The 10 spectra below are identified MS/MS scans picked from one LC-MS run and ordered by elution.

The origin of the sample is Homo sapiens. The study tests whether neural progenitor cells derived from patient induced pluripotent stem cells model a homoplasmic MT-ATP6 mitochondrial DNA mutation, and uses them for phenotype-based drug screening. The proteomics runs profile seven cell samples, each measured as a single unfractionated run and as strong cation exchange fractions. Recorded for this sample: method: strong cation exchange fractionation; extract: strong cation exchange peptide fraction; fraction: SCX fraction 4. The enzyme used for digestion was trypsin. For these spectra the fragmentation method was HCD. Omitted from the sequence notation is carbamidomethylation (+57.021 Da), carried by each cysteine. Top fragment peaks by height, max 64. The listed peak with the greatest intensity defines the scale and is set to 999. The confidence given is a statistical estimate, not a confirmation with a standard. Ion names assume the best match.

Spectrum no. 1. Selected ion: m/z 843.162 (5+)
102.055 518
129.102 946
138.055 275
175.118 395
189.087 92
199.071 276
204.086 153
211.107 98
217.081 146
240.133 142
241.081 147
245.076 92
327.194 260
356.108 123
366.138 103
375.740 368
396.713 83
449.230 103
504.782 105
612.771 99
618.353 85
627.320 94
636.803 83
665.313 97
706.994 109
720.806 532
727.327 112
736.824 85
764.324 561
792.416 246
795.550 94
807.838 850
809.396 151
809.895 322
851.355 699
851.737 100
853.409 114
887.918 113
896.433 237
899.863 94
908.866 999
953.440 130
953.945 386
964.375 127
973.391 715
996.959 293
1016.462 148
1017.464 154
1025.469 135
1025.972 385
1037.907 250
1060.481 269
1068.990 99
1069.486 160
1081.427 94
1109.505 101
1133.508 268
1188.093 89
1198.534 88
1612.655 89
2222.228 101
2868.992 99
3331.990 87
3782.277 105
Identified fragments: {"y1 +R": 175.118, "y5": 618.353, "y7 +SS": 792.416, "y7 2+": 396.713, "y10 +SDD": 1109.505, "y11 2+ +D": 612.771, "y13 2+ +SE": 720.806, "y14 2+ +S": 764.324, "y15 2+ +S": 807.838, "y16 2+ +S": 851.355, "y17 2+ +D": 908.866, "y18 2+ +E": 973.391, "y19 2+ +E": 1037.907, "y20 2+ +S": 1081.427, "b7 2+": 449.230, "b13 2+": 809.396, "b15 2+ +SS": 896.433, "b16 2+ +N": 953.440, "b17 2+ +S": 996.959, "b18 2+ +G": 1025.469, "b19 2+ +S": 1068.990, "b20 2+ +E": 1133.508, "y17-H2O 2+": 899.863, "y18-H2O 2+": 964.375, "b2-NH3": 240.133, "b15-NH3 2+": 887.918, "b18-H2O 2+": 1016.462, "b19-NH3 2+": 1060.481, "int SE-CO": 189.087, "int SE-H2O": 199.071, "int SE": 217.081, "int ED": 245.076, "immonium E": 102.055, "b13 2+ iso1": 809.895, "b16 2+ iso1": 953.945, "b18 2+ iso1": 1025.972, "b19 2+ iso1": 1069.486}
Likeliest peptide: KQQQQQQQQQHQASSNSGSEEDSSSSEDSDDSSSEVKR via the M+1 peak, high, 90%

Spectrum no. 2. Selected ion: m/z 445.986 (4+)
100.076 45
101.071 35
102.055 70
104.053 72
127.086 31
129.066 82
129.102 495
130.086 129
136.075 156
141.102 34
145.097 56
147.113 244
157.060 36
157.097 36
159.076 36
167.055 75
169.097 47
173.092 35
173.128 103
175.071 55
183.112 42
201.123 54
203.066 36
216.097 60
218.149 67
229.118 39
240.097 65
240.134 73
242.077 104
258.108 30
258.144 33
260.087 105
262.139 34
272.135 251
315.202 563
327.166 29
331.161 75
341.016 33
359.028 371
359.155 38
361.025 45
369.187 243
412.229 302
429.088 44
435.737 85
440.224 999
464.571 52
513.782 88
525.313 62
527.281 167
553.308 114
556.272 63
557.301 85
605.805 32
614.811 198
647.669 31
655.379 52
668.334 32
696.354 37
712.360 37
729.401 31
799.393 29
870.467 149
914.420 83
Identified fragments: {"y1 +K": 147.113, "y2 +A": 218.149, "y3 +P": 315.202, "y5 +PD": 527.281, "y6 +K": 655.379, "y8 +SQ": 870.467, "y8 2+": 435.737, "y10 2+ +GV": 513.782, "y11 2+ +S": 557.301, "y12 2+ +N[+0.9840]": 614.811, "b2 +RD": 272.135, "b3 +P": 369.187, "b4 +A": 440.224, "b5 +L": 553.308, "b6 +N[+0.9840]": 668.334, "y1-H2O": 129.102, "y1-NH3": 130.086, "y2-NH3": 201.123, "y12-H2O 2+": 605.805, "a4": 412.229, "a5": 525.313, "int PA-CO": 141.102, "int GV": 157.097, "int PA": 169.097, "int N[+0.9840]S-CO": 175.071, "int N[+0.9840]S": 203.066, "int SQ": 216.097, "int LN[+0.9840]": 229.118, "int N[+0.9840]SG-H2O": 242.077, "int N[+0.9840]SG": 260.087, "int SGVS": 331.161, "int N[+0.9840]SGV": 359.155, "immonium Q": 101.071}
Likeliest peptide: RDPALN[+0.9840]SGVSQKPDPAK, very high, 99%

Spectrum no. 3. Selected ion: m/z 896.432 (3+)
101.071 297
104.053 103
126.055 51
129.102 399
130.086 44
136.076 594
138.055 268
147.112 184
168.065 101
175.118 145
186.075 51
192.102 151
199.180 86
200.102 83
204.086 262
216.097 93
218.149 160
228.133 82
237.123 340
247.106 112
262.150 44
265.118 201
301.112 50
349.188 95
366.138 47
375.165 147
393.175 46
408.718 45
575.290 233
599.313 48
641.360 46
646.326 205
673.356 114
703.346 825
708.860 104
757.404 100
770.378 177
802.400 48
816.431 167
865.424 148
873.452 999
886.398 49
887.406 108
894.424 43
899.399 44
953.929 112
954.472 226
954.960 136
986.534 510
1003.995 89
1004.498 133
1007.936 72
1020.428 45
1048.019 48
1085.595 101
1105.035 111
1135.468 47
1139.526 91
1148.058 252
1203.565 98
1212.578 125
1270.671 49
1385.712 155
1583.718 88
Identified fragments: {"y1 +R": 175.118, "y2 +S": 262.150, "y5 +GQQ": 575.290, "y6 +A": 646.326, "y7 +G": 703.346, "y8 +I": 816.431, "y8 2+": 408.718, "y9 +G": 873.452, "y10 +I": 986.534, "y11 +V": 1085.595, "y13 +GQ": 1270.671, "y14 +N[+0.9840]": 1385.712, "y15 2+ +K": 757.404, "y18 2+ +CYA": 954.472, "y19 2+ +V": 1003.995, "y22 2+ +SNS": 1148.058, "b2 +YT": 265.118, "b3 +Q": 393.175, "y23-NH3 2+": 1203.565, "b2-H2O": 247.106, "b3-H2O": 375.165, "b16-NH3 2+": 899.399, "a2": 237.123, "int QS": 216.097, "int QV": 228.133, "int N[+0.9840]GQ": 301.112, "immonium Q": 101.071, "immonium Y": 136.076, "y19 2+ iso1": 1004.498}
Likeliest peptide: YTQSNSVCYAKN[+0.9840]GQVIGIGAGQQSR, high, 95%

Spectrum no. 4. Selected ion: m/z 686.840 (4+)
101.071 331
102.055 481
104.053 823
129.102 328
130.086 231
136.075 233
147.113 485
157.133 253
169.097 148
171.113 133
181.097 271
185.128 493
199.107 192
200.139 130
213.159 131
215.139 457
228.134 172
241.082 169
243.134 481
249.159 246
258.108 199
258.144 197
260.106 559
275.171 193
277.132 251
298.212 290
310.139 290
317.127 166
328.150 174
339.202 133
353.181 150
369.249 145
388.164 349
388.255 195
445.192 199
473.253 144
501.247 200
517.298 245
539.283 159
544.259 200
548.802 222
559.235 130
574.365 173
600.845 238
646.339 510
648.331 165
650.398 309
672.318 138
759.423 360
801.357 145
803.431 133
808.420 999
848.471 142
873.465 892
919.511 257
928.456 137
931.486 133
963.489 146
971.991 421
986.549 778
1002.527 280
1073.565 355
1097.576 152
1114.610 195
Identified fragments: {"y1 +K": 147.113, "y5": 574.365, "y14 2+": 808.420, "y14 3+": 539.283, "y17 2+ +PTE": 971.991, "y17 3+": 648.331, "b2 +IE": 243.134, "b4 +SD": 445.192, "b5 +V": 544.259, "b6 +Q": 672.318, "b7 +E": 801.357, "y1-H2O": 129.102, "y1-NH3": 130.086, "a2": 215.139, "int EPT-H2O": 310.139, "int EPT": 328.150, "immonium Q": 101.071, "immonium E": 102.055, "immonium M": 104.053}
Likeliest peptide: IESDVQEPTEPEDDLDIMLGNKKK via the M+1 peak, high, 90%
Another precursor seems to contribute: AGMQLNLEELQK (2+, m/z 687.36): b3 260.106, y2 275.171, b4 388.164, y3 388.255, b5 501.247, y4 517.298, y5 646.339, y6 759.423, y7 873.465, y8 986.549, y9 1114.610

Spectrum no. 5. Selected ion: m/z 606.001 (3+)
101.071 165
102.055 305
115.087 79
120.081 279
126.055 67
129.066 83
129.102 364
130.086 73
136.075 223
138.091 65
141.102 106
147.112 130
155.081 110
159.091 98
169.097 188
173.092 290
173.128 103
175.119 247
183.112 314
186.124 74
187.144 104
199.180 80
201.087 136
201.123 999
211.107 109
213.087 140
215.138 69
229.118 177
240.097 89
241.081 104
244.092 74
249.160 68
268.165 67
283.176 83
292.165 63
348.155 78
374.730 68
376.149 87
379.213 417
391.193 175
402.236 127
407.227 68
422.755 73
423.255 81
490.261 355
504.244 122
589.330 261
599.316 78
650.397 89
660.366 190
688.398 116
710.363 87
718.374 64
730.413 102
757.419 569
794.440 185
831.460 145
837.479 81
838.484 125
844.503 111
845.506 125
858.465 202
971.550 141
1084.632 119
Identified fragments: {"y1 +R": 175.119, "y3 +SE": 391.193, "y4 +V": 490.261, "y5 +V": 589.330, "y6 +A": 660.366, "y7 +P": 757.419, "y7 2+": 379.213, "y8 +T": 858.465, "y9 +I": 971.550, "y10 +L": 1084.632, "y12 2+ +YK": 688.398, "y14 2+ +PN[+0.9840]": 794.440, "b2 +EV": 229.118, "b2-H2O": 211.107, "a1": 102.055, "a2": 201.123, "int PA-CO": 141.102, "int PA": 169.097, "int IT-CO": 187.144, "int PN[+0.9840]": 213.087, "int IT": 215.138, "int PAV": 268.165, "int YK": 292.165, "int PN[+0.9840]Y": 376.149, "int PN[+0.9840]YK": 504.244, "int PN[+0.9840]YKLI": 730.413, "immonium Y": 136.075}
Likeliest peptide: EVPN[+0.9840]YKLITPAVVSER, very high, 99%

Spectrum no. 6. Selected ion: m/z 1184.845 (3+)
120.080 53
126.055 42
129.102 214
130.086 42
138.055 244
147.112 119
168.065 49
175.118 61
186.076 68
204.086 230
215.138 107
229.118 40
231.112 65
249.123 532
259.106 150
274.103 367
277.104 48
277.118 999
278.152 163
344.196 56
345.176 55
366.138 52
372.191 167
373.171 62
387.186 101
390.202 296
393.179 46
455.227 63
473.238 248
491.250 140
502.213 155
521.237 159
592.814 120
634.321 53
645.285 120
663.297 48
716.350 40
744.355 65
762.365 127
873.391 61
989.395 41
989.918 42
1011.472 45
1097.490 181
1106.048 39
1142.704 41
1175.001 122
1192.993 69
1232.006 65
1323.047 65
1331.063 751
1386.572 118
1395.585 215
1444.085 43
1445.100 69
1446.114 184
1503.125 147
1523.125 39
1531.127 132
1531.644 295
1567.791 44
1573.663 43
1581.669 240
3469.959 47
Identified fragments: {"y1 +K": 147.112, "y2 +M": 278.152, "y3 +D": 393.179, "y5 +AG": 521.237, "y6 +L": 634.321, "y15 2+": 873.391, "y21 2+": 1232.006, "y27 2+": 1531.127, "y28 2+ +T": 1581.669, "b2 +EF": 277.118, "b3 +I": 390.202, "b4 +T": 491.250, "b6 +GD": 663.297, "b7 +V": 762.365, "y1-H2O": 129.102, "y1-NH3": 130.086, "b2-H2O": 259.106, "b3-H2O": 372.191, "b4-H2O": 473.238, "b6-H2O": 645.285, "b7-H2O": 744.355, "b21-H2O 2+": 1192.993, "a2": 249.123, "int IT": 215.138, "int VE": 229.118, "int TGD": 274.103, "int TGDV": 373.171, "int EEK": 387.186, "immonium F": 120.080}
Likeliest peptide: EFITGDVEPTDAESEWHSENEEEEKLAGDMK via the M+1 peak, high, 90%

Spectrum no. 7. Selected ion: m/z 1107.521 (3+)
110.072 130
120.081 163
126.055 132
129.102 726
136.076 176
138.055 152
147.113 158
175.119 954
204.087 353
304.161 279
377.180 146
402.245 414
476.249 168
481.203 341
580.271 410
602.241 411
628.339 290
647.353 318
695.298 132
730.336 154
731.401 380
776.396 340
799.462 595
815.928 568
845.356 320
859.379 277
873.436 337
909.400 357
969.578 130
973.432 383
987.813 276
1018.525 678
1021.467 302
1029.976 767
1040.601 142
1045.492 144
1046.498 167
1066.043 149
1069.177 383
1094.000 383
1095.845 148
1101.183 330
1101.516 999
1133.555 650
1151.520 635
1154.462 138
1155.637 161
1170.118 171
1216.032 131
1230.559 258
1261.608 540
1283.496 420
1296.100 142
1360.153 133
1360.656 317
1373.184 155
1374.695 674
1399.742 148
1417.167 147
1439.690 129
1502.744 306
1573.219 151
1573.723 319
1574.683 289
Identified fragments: {"y1 +R": 175.119, "y2 +E": 304.161, "y5 +MLV": 647.353, "y6 +E": 776.396, "y8 +EL": 1018.525, "y9 +D": 1133.555, "y10 +Q": 1261.608, "y11 +L": 1374.695, "y12 +Q": 1502.744, "y13 2+ +K": 815.928, "y14 2+ +D": 873.436, "y23 2+": 1417.167, "b6": 602.241, "b7 +K": 730.336, "b8 +E": 859.379, "b14": 1574.683, "b15 2+ +D": 845.356, "b16 2+ +K": 909.400, "b17 2+ +Q": 973.432, "b18 2+ +L": 1029.976, "b19 2+ +Q": 1094.000, "b20 2+ +D": 1151.520, "b21 2+ +E": 1216.032, "b27 2+": 1573.219, "b18-NH3 2+": 1021.467, "precursor-H2O 3+": 1101.183, "precursor-NH3 3+": 1101.516, "b27 2+ iso1": 1573.723}
Likeliest peptide: DAGDKDKEQELSEEDKQLQDELEMLVER via the M+1 peak, high, 90%

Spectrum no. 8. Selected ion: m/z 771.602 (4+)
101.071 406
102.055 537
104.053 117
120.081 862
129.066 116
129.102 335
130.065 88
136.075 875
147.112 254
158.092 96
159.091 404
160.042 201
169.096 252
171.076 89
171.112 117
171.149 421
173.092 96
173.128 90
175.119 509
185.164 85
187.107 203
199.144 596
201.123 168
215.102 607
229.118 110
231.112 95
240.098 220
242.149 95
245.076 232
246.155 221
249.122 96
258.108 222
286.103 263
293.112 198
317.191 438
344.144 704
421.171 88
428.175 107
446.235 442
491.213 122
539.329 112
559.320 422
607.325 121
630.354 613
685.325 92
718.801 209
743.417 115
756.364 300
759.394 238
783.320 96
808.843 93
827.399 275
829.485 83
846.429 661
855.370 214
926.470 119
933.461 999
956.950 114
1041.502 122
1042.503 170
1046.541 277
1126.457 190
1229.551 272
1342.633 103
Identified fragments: {"y1 +R": 175.119, "y2 +A": 246.155, "y3 +A": 317.191, "y4 +E": 446.235, "y5 +L": 559.320, "y6 +A": 630.354, "y7 +E": 759.394, "y8 +S": 846.429, "y9 +S": 933.461, "y10 +L": 1046.541, "b2 +VD": 215.102, "b3 +E": 344.144, "b4 +F": 491.213, "b14 2+": 808.843, "y1-NH3": 158.092, "a2": 187.107, "int LS-CO": 173.128, "int LS": 201.123, "int EQ-H2O": 240.098, "int QL": 242.149, "int DE": 245.076, "int EQ": 258.108, "int EY": 293.112, "int YEQ": 421.171, "immonium Q": 101.071, "immonium E": 102.055, "immonium M": 104.053, "immonium F": 120.081, "immonium Y": 136.075}
Likeliest peptide: VDEFPLCGHMVSDEYEQLSSEALEAAR via the M+1 peak, high, 90%

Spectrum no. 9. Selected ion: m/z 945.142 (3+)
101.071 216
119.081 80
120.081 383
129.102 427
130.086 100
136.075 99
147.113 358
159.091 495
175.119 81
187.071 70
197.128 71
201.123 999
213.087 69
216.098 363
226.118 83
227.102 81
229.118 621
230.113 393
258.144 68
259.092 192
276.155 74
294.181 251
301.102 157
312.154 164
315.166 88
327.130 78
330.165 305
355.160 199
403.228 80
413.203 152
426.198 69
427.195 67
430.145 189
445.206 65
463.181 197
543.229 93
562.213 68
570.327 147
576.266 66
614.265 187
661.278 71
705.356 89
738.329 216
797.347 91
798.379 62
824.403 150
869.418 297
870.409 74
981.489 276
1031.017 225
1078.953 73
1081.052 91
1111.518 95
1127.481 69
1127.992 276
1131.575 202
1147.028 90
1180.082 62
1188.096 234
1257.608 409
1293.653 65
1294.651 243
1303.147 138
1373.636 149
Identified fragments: {"y1 +K": 147.113, "y2 +F": 294.181, "y4 +YI": 570.327, "y10": 1257.608, "y13 2+ +FKD": 824.403, "y16 2+ +SIN": 981.489, "y17 2+ +V": 1031.017, "y20 2+ +NTV": 1188.096, "b2 +DL": 229.118, "b3 +T": 330.165, "y1-H2O": 129.102, "y1-NH3": 130.086, "y22-H2O 2+": 1293.653, "b3-H2O": 312.154, "a2": 201.123, "int DP": 213.087, "int NT": 216.098, "int PQ": 226.118, "int TQ": 230.113, "int NTV": 315.166, "int TQNT": 445.206, "int FAED": 463.181, "immonium Q": 101.071, "immonium F": 120.081, "immonium Y": 136.075}
Likeliest peptide: DLTQNTVVSINFKDPQFAEDYIFK via the M+1 peak, high, 90%

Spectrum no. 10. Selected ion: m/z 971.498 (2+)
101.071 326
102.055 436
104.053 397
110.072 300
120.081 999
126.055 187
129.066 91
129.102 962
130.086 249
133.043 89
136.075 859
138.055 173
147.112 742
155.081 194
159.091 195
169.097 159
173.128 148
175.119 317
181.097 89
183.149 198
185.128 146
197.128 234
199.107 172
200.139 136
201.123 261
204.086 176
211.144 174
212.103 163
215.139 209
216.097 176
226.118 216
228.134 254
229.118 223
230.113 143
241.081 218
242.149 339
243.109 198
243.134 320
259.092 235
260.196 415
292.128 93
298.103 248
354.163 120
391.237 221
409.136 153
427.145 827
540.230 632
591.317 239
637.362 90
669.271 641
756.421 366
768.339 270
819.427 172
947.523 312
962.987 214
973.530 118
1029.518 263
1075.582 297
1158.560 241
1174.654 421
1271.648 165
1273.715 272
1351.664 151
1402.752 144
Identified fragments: {"y1 +K": 147.112, "y2 +L": 260.196, "y3 +M": 391.237, "y5 +AE": 591.317, "y7 +EV": 819.427, "y8 +K": 947.523, "y9 +Q": 1075.582, "y10 +V": 1174.654, "y11 +V": 1273.715, "y11 2+": 637.362, "y12 +E": 1402.752, "b3 +[-17.0265]-QGE": 298.103, "b4 +E": 427.145, "b5 +L": 540.230, "b6 +E": 669.271, "b7 +V": 768.339, "b12": 1351.664, "y1-H2O": 129.102, "y1-NH3": 130.086, "b4-H2O": 409.136, "precursor-NH3 2+": 962.987, "immonium Q": 101.071, "immonium E": 102.055, "immonium M": 104.053}
Likeliest peptide: [-17.0265]-QGEELEVVQKEVAEMLK, very high, 99%